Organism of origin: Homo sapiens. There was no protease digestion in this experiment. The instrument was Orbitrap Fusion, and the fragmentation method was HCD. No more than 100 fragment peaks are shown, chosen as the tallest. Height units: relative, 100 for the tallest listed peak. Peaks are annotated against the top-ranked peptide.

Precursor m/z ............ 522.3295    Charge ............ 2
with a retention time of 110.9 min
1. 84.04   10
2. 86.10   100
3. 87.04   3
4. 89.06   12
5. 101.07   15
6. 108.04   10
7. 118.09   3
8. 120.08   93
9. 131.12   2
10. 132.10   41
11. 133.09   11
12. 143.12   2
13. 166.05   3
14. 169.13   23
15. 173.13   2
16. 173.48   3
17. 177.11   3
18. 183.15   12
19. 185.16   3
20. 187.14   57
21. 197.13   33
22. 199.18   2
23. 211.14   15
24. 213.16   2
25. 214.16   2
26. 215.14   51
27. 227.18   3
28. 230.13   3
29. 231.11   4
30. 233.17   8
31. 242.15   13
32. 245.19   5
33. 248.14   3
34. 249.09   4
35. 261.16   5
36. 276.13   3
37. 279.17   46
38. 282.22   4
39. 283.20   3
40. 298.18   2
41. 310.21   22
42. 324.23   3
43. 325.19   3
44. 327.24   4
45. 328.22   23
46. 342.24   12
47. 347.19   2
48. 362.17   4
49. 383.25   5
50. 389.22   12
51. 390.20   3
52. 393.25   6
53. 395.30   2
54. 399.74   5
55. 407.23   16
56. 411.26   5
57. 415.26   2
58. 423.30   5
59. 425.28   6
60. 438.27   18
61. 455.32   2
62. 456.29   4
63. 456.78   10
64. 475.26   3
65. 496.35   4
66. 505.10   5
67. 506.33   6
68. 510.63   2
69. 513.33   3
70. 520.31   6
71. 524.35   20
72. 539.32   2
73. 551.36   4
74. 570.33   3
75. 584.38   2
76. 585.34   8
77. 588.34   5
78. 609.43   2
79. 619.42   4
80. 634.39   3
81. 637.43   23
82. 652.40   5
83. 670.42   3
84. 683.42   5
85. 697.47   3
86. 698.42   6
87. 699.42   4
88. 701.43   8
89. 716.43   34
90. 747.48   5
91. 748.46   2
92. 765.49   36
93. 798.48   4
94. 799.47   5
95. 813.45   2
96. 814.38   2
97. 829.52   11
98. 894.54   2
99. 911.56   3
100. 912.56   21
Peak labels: 86.10 [imm L/I]; 120.08 [imm F]; 187.14 [a2]; 215.14 [b2]; 279.17 [y2]; 132.10 [y1]; 765.49 [b7]; 716.43 [y6]; 197.13 [b2-H2O]; 328.22 [b3]; 637.43 [b6]; 310.21 [b3-H2O]; 912.56 [b8]; 524.35 [b5]; 438.27 [internal-PVIQ]; 407.23 [y3]; 211.14 [internal-LP]; 101.07 [imm Q]; 242.15 [internal-IQ]; 183.15 [internal-LP-CO]; 389.22 [y3-H2O]; 829.52 [y7]; 84.04 [imm Q-NH3]; 585.34 [internal-PVIQF]; 520.31 [y4]; 425.28 [b4]; 506.33 [b5-H2O]; 423.30 [internal-LLPV]; 747.48 [b7-H2O]; 261.16 [y2-H2O]; 496.35 [a5]; 619.42 [b6-H2O]; 276.13 [internal-QF]; 390.20 [y3-NH3]; 324.23 [internal-LLP]; 513.33 [prec-H2O++]; 185.16 [internal-VI-CO]; 248.14 [internal-QF-CO]; 227.18 [internal-LL]; 748.46 [b7-NH3]; 894.54 [b8-H2O]; 609.43 [a6]; 213.16 [internal-VI]; 199.18 [internal-LL-CO]; 214.16 [internal-IQ-CO]
Sequence: TLLPVIQFL
Confidence: 0.99
Mods: none
Calculated monoisotopic mass: 1042.6427 Da
Error: +1.7 ppm
Intensity explained: 76%
Backbone bonds with an ion: 7 of 8
From protein: Periodic tryptophan protein 2 homolog (PWP2, Q15269)
Observed mass: 1042.644 Da